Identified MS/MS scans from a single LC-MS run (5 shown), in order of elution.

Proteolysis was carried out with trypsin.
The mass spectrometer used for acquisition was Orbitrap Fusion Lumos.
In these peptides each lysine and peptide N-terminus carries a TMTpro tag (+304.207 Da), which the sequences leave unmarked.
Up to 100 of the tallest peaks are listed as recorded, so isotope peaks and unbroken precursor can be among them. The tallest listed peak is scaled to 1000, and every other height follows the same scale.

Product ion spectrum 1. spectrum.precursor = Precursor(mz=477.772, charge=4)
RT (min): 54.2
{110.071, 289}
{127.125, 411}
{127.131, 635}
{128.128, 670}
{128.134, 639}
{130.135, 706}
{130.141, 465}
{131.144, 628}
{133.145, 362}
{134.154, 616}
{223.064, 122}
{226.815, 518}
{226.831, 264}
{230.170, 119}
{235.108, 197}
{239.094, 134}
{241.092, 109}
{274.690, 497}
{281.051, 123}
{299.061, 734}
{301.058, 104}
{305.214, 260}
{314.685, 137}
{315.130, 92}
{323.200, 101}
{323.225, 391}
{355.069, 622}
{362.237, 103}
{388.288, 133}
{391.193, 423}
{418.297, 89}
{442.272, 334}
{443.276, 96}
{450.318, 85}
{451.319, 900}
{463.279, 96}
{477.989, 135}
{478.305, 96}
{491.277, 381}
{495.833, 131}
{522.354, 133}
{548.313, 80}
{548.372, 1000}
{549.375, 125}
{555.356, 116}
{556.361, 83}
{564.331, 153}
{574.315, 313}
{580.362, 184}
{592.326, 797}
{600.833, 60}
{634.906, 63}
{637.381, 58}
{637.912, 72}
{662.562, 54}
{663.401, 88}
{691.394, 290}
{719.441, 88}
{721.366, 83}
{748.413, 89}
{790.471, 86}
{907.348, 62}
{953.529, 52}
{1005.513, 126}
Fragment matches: 127.125 -> reporter | 127.131 -> reporter | 128.128 -> reporter | 128.134 -> reporter | 130.135 -> reporter | 130.141 -> reporter | 131.144 -> reporter | 133.145 -> reporter | 134.154 -> reporter | 274.690 -> y2²⁺ | 305.214 -> cleaved tag | 315.130 -> int(GQE) | 323.200 -> y3-NH3²⁺ | 362.237 -> b1 | 451.319 -> y1 | 463.279 -> a2 | 491.277 -> b2 | 548.372 -> y2 | 549.375 -> y2 iso1 | 564.331 -> a3 | 574.315 -> b3-H2O | 592.326 -> b3 | 600.833 -> y9-NH3²⁺ | 663.401 -> a4 | 691.394 -> b4 | 719.441 -> y4 | 748.413 -> b5 | 790.471 -> y5 | 1005.513 -> b7
ID: GETVGQELAGNPK (99%)
Modified residues: only the fixed ones
Residues whose order the peaks leave open: Q6-E7, G10-N11

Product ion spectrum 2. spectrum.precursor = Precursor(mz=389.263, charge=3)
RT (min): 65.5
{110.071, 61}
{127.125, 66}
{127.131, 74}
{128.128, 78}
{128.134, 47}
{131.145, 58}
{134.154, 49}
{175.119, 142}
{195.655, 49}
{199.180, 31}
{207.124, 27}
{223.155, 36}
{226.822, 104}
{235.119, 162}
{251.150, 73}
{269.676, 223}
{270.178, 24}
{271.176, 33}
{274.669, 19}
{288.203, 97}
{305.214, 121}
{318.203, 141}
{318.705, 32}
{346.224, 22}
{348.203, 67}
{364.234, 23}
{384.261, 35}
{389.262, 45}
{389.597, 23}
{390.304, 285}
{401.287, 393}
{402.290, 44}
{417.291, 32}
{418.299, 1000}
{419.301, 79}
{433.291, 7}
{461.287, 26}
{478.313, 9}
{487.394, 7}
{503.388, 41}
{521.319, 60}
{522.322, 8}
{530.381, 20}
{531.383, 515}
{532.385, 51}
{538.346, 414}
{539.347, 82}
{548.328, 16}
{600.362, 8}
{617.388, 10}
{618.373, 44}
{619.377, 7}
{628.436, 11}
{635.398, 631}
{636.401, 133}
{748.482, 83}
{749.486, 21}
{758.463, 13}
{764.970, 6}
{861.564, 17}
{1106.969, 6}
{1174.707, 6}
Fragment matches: 110.071 -> imm H | 127.125 -> reporter | 127.131 -> reporter | 128.128 -> reporter | 128.134 -> reporter | 131.145 -> reporter | 134.154 -> reporter | 175.119 -> y1 | 207.124 -> int(PH-CO) | 223.155 -> int(HL-CO) | 235.119 -> int(PH) | 251.150 -> int(HL) | 269.676 -> y4²⁺ | 270.178 -> y4²⁺ iso1 | 271.176 -> y2-NH3 | 288.203 -> y2 | 305.214 -> cleaved tag | 318.203 -> y5²⁺ | 318.705 -> y5²⁺ iso1 | 348.203 -> int(IPH) | 364.234 -> int(HLI) | 384.261 -> y3-NH3 | 389.262 -> precursor³⁺ | 389.597 -> precursor³⁺ iso1 | 401.287 -> y3 | 402.290 -> y3 iso1 | 418.299 -> b1 | 419.301 -> b1 iso1 | 461.287 -> int(IPHL) | 503.388 -> a2 | 521.319 -> y4-NH3 | 522.322 -> y4-NH3 iso1 | 531.383 -> b2 | 532.385 -> b2 iso1 | 538.346 -> y4 | 539.347 -> y4 iso1 | 618.373 -> y5-NH3 | 619.377 -> y5-NH3 iso1 | 628.436 -> b3 | 635.398 -> y5 | 636.401 -> y5 iso1 | 748.482 -> y6 | 749.486 -> y6 iso1
ID: IIPHLIR (95%)
Modified residues: only the fixed ones
Residues whose order the peaks leave open: none

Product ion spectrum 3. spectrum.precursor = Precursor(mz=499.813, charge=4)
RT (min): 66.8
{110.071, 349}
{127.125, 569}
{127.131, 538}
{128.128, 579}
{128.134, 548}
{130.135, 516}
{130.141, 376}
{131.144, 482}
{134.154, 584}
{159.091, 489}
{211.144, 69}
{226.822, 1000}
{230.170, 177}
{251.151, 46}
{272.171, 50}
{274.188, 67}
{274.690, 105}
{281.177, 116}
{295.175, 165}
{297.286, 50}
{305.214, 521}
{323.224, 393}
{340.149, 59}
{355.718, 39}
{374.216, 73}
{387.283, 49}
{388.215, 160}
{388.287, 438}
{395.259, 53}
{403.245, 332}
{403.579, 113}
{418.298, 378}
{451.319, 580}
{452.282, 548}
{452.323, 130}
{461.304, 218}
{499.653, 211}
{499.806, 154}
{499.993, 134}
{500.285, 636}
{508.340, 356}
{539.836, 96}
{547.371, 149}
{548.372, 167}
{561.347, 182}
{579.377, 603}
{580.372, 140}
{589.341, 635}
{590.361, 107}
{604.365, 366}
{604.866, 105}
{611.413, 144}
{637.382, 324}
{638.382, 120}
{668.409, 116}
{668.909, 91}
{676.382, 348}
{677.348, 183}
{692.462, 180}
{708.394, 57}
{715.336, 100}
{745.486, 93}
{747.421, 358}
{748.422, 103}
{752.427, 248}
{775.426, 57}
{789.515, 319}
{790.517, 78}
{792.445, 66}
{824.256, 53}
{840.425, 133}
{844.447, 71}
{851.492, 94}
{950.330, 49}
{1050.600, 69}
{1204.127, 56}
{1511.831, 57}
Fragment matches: 110.071 -> imm H | 127.125 -> reporter | 127.131 -> reporter | 128.128 -> reporter | 128.134 -> reporter | 130.135 -> reporter | 130.141 -> reporter | 131.144 -> reporter | 134.154 -> reporter | 159.091 -> imm W | 211.144 -> int(PL) | 295.175 -> b2²⁺ | 305.214 -> cleaved tag | 388.215 -> b3²⁺ | 395.259 -> y5²⁺ | 403.245 -> b4³⁺ | 403.579 -> b4³⁺ iso1 | 451.319 -> y1 | 452.282 -> b1 | 452.323 -> y1 iso1 | 508.340 -> y2 | 561.347 -> a2 | 579.377 -> y3 | 589.341 -> b2 | 604.365 -> b4²⁺ | 604.866 -> b4²⁺ iso1 | 611.413 -> y6²⁺ | 692.462 -> y4 | 747.421 -> a3 | 748.422 -> a3 iso1 | 775.426 -> b3 | 789.515 -> y5 | 790.517 -> y5 iso1
ID: FHWKPLAGK (99%)
Modified residues: only the fixed ones
Residues whose order the peaks leave open: none

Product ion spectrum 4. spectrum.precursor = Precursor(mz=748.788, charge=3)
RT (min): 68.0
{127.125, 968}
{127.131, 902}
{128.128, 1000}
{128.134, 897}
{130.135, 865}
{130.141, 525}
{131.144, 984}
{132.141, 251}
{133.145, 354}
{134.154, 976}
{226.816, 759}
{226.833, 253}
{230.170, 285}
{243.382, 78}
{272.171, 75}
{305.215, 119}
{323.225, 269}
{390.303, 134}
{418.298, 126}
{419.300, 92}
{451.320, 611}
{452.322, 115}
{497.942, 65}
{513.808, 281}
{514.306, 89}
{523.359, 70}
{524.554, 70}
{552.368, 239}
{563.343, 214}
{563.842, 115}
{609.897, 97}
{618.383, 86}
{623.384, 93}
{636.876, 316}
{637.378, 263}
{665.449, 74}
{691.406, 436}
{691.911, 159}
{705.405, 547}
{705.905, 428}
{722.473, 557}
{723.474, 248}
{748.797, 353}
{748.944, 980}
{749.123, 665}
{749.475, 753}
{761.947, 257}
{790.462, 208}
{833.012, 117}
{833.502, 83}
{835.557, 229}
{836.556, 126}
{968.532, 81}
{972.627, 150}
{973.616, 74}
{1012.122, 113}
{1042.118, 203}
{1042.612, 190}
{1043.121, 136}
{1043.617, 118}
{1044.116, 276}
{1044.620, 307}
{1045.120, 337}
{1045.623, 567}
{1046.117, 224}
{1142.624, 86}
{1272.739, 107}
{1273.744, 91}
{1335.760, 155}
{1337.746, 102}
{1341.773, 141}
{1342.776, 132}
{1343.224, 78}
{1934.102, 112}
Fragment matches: 127.125 -> reporter | 127.131 -> reporter | 128.128 -> reporter | 128.134 -> reporter | 130.135 -> reporter | 130.141 -> reporter | 131.144 -> reporter | 132.141 -> reporter | 133.145 -> reporter | 134.154 -> reporter | 305.215 -> cleaved tag | 451.320 -> y1 | 452.322 -> y1 iso1 | 513.808 -> b4²⁺ | 514.306 -> b4²⁺ iso1 | 552.368 -> y2 | 563.343 -> b5²⁺ | 563.842 -> b5²⁺ iso1 | 636.876 -> b6²⁺ | 637.378 -> b6²⁺ iso1 | 665.449 -> y3 | 705.405 -> b7²⁺ | 705.905 -> b7²⁺ iso1 | 722.473 -> y4 | 723.474 -> y4 iso1 | 761.947 -> b8²⁺ | 790.462 -> b9²⁺ | 835.557 -> y5 | 836.556 -> y5 iso1 | 1272.739 -> b6 | 1273.744 -> b6 iso1
ID: SKSDVFHLGLTK (99%)
Modified residues: only the fixed ones
Residues whose order the peaks leave open: S1-D4

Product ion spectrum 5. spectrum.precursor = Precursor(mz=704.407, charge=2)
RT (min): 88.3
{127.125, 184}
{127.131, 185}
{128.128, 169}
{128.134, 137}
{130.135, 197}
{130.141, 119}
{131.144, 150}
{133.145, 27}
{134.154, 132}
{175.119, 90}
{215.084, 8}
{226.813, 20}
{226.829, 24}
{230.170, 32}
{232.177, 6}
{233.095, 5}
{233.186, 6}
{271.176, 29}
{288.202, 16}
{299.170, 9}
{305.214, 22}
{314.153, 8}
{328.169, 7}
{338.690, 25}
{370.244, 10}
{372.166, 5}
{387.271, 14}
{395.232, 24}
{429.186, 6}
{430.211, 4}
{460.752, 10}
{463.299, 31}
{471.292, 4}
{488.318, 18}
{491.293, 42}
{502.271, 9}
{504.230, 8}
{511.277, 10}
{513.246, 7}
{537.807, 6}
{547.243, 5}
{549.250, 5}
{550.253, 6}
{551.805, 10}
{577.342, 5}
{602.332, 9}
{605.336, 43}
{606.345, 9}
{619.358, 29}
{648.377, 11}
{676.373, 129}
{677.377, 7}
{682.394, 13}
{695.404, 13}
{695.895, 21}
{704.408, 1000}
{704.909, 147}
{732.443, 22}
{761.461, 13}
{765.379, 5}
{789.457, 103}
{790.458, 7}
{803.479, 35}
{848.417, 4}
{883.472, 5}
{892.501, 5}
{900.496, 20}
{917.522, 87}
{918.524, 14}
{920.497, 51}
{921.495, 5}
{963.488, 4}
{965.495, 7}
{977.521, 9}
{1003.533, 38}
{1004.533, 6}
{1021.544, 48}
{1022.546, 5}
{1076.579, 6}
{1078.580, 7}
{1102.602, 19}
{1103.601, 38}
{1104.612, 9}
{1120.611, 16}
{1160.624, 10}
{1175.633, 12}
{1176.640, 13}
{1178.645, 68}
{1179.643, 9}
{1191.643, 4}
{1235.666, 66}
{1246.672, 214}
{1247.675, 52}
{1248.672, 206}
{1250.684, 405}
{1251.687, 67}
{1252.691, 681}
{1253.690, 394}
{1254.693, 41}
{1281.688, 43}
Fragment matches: 127.125 -> reporter | 127.131 -> reporter | 128.128 -> reporter | 128.134 -> reporter | 130.135 -> reporter | 130.141 -> reporter | 131.144 -> reporter | 133.145 -> reporter | 134.154 -> reporter | 175.119 -> y1 | 271.176 -> y2-NH3 | 288.202 -> y2 | 299.170 -> int(NAI) | 305.214 -> cleaved tag | 370.244 -> y3-NH3 | 387.271 -> y3 | 430.211 -> int(NAIM) | 463.299 -> a1 | 471.292 -> y4-NH3 | 488.318 -> y4 | 491.293 -> b1 | 577.342 -> a2 | 602.332 -> y5-NH3 | 605.336 -> b2 | 606.345 -> b2 iso1 | 619.358 -> y5 | 648.377 -> a3 | 676.373 -> b3 | 677.377 -> b3 iso1 | 695.404 -> precursor-H2O²⁺ | 695.895 -> precursor-NH3²⁺ | 704.408 -> precursor²⁺ | 704.909 -> precursor²⁺ iso1 | 732.443 -> y6 | 761.461 -> a4 | 789.457 -> b4 | 790.458 -> b4 iso1 | 803.479 -> y7 | 892.501 -> a5 | 900.496 -> y8-NH3 | 917.522 -> y8 | 918.524 -> y8 iso1 | 920.497 -> b5 | 921.495 -> b5 iso1 | 1003.533 -> b6-H2O | 1004.533 -> b6-H2O iso1 | 1021.544 -> b6 | 1022.546 -> b6 iso1 | 1102.602 -> b7-H2O | 1120.611 -> b7
ID: WNAIMTVLR (99%)
Modified residues: only the fixed ones
Residues whose order the peaks leave open: none